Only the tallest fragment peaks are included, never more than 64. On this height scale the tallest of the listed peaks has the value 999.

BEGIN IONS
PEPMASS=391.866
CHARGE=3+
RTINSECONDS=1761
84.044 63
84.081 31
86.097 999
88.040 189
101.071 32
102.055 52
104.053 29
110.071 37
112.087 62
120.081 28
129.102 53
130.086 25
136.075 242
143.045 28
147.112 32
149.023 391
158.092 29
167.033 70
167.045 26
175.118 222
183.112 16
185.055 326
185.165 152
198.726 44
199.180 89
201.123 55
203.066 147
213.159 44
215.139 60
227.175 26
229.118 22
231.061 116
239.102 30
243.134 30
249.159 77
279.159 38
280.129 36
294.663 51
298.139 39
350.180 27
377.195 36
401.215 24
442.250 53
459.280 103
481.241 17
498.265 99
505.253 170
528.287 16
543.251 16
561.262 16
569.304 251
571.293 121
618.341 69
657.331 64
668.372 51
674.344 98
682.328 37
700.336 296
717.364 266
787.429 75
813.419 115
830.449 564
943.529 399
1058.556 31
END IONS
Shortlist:
#1 DDLLEEQRR (99%)
PTMs: none | Calculated mass: 1172.5786 Da | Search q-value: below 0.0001 | Precursor neutral mass: 1172.576 Da
Peak annotations: E-H2O immonium at 84.04; L/I immonium at 86.10; a1 at 88.04; Q immonium at 101.07; E immonium at 102.06; R-NH3 immonium at 112.09; y1-NH3 at 158.09; y1 at 175.12; int. LL-CO at 199.18; int. DL-CO at 201.12; a2 at 203.07; int. LE-CO at 215.14; int. LL at 227.18; int. DL at 229.12; b2 at 231.06; int. LE at 243.13; y4(2+) at 294.66; y5-H2O(2+) at 350.18; y3-NH3 at 442.25; y3 at 459.28; int. EEQR at 543.25; y4-NH3 at 571.29; y5-NH3 at 700.34; y5 at 717.36; y6-NH3 at 813.42; y6 at 830.45; y7 at 943.53; y8 at 1058.56
Looks chimeric with: IVAPPER, 2+, precursor 391.23. Ions: b2 at 213.16; y3 at 401.22; y4 at 498.27; y5 at 569.30; y6 at 668.37

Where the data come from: Taxonomy: Schistosoma mansoni. Sample conditions: material: esophageal fragment of adult worm; time: adult, 45 days after mouse infection. Enzymatic digestion was performed using trypsin. Analysis was carried out on Q Exactive HF.